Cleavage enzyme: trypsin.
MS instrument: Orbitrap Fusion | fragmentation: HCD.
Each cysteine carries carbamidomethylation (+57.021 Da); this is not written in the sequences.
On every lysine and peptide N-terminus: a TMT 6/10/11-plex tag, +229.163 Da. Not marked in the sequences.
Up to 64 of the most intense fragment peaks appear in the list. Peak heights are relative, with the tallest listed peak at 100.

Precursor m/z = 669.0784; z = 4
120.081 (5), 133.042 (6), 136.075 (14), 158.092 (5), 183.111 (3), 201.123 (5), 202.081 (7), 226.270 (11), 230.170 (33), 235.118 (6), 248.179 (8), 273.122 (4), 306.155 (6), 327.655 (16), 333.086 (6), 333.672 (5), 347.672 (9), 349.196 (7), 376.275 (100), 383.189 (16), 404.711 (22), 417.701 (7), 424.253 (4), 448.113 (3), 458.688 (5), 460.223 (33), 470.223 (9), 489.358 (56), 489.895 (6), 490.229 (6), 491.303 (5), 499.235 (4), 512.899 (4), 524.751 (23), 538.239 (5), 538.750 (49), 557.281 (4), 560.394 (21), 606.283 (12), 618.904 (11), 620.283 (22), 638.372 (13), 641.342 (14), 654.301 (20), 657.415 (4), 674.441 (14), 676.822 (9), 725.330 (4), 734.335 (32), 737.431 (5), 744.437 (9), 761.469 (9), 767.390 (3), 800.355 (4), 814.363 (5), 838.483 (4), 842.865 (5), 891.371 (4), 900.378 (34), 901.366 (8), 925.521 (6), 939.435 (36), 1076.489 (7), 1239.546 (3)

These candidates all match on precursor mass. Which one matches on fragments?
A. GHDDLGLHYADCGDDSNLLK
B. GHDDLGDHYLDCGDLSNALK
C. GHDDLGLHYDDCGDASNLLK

It is B, GHDDLGDHYLDCGDLSNALK. Ion types: b and y; matched: 6 for A, 21 for B and 12 for C.

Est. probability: 99%
Fragment matches: 133.042 immonium C(cam), 136.075 immonium Y, 183.111 internal LS-H2O, 201.123 internal LS, 202.081 internal SN, 230.170 intact tag, 327.655 b4²⁺, 333.086 internal DCG, 376.275 y1, 424.253 b2, 448.113 internal DCGD, 470.223 b7²⁺, 489.358 y2, 489.895 b11³⁺, 490.229 b11³⁺ isotope, 538.750 b8²⁺, 560.394 y3, 620.283 b9²⁺, 654.301 b4, 657.415 y4-NH3, 674.441 y4, 676.822 b10²⁺, 725.330 b11-H2O²⁺, 734.335 b11²⁺, 744.437 y5-NH3, 761.469 y5, 767.390 b5, 814.363 b12²⁺, 842.865 b13²⁺, 891.371 b14-H2O²⁺, 900.378 b14²⁺, 939.435 b7, 1076.489 b8, 1239.546 b9